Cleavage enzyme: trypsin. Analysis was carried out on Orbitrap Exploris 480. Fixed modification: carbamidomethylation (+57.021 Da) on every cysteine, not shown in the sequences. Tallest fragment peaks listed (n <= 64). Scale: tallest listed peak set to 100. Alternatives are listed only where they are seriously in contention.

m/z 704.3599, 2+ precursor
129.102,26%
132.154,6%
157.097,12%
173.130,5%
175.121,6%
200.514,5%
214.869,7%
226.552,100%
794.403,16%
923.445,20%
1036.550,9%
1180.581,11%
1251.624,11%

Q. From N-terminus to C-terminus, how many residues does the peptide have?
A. Peptide length = 13 residues.

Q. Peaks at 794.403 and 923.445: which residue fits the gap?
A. A difference of 129.042 is observed; it matches glutamate (E), residue mass 129.043.

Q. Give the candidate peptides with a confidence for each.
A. GVAGSIEYDEVIR (prob. 0.99)

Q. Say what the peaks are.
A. a2 at 129.10, b2 at 157.10, y1 at 175.12, y6 at 794.40, y7 at 923.45, y8 at 1036.55, y10 at 1180.58, y11 at 1251.62

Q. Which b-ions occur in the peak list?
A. b2.